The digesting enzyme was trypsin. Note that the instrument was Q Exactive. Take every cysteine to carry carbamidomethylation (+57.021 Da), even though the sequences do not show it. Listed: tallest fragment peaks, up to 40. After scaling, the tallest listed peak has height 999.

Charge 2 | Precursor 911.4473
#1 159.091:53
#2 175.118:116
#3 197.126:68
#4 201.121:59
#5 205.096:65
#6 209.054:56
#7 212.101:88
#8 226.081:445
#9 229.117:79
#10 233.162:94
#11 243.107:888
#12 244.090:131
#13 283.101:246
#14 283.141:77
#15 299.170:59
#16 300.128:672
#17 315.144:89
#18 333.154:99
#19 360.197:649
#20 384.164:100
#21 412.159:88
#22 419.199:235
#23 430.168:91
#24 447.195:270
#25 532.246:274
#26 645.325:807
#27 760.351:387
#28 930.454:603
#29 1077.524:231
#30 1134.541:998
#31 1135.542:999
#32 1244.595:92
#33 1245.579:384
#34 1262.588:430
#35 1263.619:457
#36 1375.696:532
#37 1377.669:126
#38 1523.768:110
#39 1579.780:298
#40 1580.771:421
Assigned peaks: 175.118 y1 +R, 360.197 y3 +AN, 532.246 y5 +GD, 645.325 y6 +L, 760.351 y7 +D, 930.454 y9 +GI, 1077.524 y10 +F, 1134.541 y11 +G, 1262.588 y12 +Q, 1375.696 y13 +L, 1579.780 y15 +GF, 243.107 b2 +NQ, 300.128 b3 +G, 447.195 b4 +F, 1244.595 y12-H2O, 1245.579 y12-NH3, 226.081 b2-NH3, 283.101 b3-NH3, 430.168 b4-NH3, 419.199 a4, 201.121 int. ID-CO, 205.096 int. GF, 229.117 int. ID, 244.090 int. GDA, 299.170 int. LQG, 333.154 int. QGF, 1135.542 y11 isotope, 1580.771 y15 isotope
Matches:
1) NQGFLQGFGIDLGDANR 99%
PTMs: none
Elemental formula: C79H120N24O26
Calculated mass: 1820.8806 Da
Precursor mass error: -0.3 ppm
Share of listed intensity explained: 88%
Cleavages seen: 12 of 16
Observed mass: 1820.880 Da
Residues the ladder does not order: N1-Q2, G9-I10, G13-D14, A15-N16